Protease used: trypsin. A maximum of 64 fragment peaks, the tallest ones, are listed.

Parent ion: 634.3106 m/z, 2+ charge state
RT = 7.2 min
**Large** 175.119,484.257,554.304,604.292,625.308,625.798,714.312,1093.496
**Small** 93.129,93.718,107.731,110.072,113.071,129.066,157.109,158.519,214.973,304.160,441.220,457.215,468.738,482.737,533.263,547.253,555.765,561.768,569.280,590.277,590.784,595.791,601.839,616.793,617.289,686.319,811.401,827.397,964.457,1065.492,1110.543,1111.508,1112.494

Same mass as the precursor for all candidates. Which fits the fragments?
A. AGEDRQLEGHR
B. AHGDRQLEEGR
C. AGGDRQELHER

C (AGGDRQELHER). b and y ions matched to peaks: 4 for A, 3 for B and 14 for C.

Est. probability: 99%
Marked peaks:
- 625.798: prec-NH3++
- 175.119: y(1)
- 484.257: y(7)++
- 1093.496: b(10)
- 554.304: y(4)
- 714.312: b(7)
- 625.308: prec-H2O++
- 811.401: y(6)
- 827.397: b(8)
- 964.457: b(9)
- 547.253: b(10)++
- 304.160: y(2)
- 482.737: b(9)++
- 441.220: y(3)
- 457.215: b(5)
- 110.072: immonium H
- 590.784: y(10)-NH3++ 13C
- 129.066: b(2)
- 686.319: a(7)
- 590.277: y(10)-NH3++
- 561.768: y(9)-NH3++
- 157.109: y(1)-H2O